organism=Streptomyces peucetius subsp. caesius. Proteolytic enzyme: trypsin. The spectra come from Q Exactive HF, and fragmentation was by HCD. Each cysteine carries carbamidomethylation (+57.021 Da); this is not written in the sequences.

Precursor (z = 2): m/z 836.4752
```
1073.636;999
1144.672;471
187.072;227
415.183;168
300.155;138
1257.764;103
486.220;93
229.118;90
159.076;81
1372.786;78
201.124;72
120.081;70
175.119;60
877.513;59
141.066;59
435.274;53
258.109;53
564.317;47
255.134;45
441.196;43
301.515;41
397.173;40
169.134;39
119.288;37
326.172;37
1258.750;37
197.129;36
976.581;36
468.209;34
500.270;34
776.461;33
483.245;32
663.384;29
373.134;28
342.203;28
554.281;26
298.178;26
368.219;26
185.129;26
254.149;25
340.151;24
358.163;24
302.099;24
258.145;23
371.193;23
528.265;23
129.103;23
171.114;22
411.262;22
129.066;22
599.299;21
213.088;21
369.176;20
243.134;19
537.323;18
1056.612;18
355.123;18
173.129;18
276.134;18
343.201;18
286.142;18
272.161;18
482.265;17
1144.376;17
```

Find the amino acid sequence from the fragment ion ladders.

The 2+ precursor at m/z 836.4752 corresponds to a neutral mass of 1670.936 Da.

y ions read from the C-terminal end; the starting point is water plus a proton (19.018):
y1 175.119: +156.101 = R
y3 435.274: +260.155 = a gap that may be F + L/I (this step gives no order)
y4 564.317: +129.043 = E
y5 663.384: +99.067 = V
y6 776.461: +113.077 = L/I
y7 877.513: +101.052 = T
y8 976.581: +99.068 = V
y9 1073.636: +97.055 = P
y10 1144.672: +71.036 = A
y11 1257.764: +113.092 = L/I
y12 1372.786: +115.022 = D
Intact peptide (MH+) less the final y ion: 299.16 = a gap that may be L/I + W (this step gives no order)

b series, read from the N-terminus, starting from a proton (1.007):
b? 187.072: +186.065 = a gap that may be W, or A + D, or E + G (this step gives no order)
b? 300.155: +113.083 = L/I
b? 415.183: +115.028 = D
b? 528.265: +113.082 = L/I
b? 599.299: +71.034 = A

Combined: <186.065>LDLAPVTLVE<260.155>R. These steps give only the mass of each gap. Each L may be isoleucine.

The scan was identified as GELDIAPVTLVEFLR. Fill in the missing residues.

186.065 Da is GE, whose residues add up to 186.064.
260.155 Da is FL, whose residues add up to 260.152.
Peptide mass: 1670.924 Da (calculated).

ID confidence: near certain
Identified fragments:
m/z 175.119: y1
m/z 435.274: y3
m/z 564.317: y4
m/z 663.384: y5
m/z 776.461: y6
m/z 877.513: y7
m/z 976.581: y8
m/z 1073.636: y9
m/z 537.323: y9^2+
m/z 1144.672: y10
m/z 1257.764: y11
m/z 1372.786: y12
m/z 187.072: b2
m/z 300.155: b3
m/z 415.183: b4
m/z 528.265: b5
m/z 599.299: b6
m/z 1056.612: y9-17
m/z 397.173: b4-18
m/z 159.076: a2
m/z 272.161: a3
m/z 500.270: a5
m/z 169.134: PV-28 internal
m/z 173.129: VT-28 internal
m/z 185.129: IA internal
m/z 197.129: PV internal
m/z 201.124: VT internal
m/z 229.118: LD internal
m/z 243.134: EL internal
m/z 298.178: PVT internal
m/z 340.151: ELD-18 internal
m/z 342.203: LDI internal
m/z 358.163: ELD internal
m/z 411.262: PVTL internal
m/z 120.081: imm(F)